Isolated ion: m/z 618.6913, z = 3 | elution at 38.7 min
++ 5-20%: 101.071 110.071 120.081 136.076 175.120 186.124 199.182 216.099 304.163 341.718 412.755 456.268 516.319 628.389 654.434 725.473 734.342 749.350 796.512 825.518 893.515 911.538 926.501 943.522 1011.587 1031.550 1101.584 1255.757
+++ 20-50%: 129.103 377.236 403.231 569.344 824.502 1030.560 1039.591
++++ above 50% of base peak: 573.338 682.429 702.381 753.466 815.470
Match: REGLLLAASQLEGIVER (0.99)
Modified residues: none; Calculated mass: 1853.0371 Da; Error: +8.1 ppm; Matched intensity: 82%; Bond coverage: 12 of 16; Protein match: Methyl-accepting chemotaxis protein (DVU_0608, Q72EH0); Location: 391-407; Species: Nitratidesulfovibrio vulgaris
What each peak is:
imm. Q: 101.071
y1: 175.120
internal SQ: 216.099
y2: 304.163
b6(2+): 341.718
b7(2+): 377.236
y3: 403.231
b8(2+): 412.755
b9(2+): 456.268
y4: 516.319
b5: 569.344
y5: 573.338
a6: 654.434
b6: 682.429
y6: 702.381
a7: 725.473
b7: 753.466
a8: 796.512
y7: 815.470
b8: 824.502
b9: 911.538
y8-NH3: 926.501
y8: 943.522
y9: 1030.560
b10: 1039.591
y10: 1101.584

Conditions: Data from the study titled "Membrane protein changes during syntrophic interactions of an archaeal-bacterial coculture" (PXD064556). The study's record names Nitratidesulfovibrio vulgaris str. Hildenborough and Methanococcus maripaludis S2. Conditions of this sample: material: whole cells; medium: CCMA medium, anaerobic, 37 °C; time: stationary phase. enzyme=trypsin. Instrument: Orbitrap Exploris 480; fragmentation: HCD.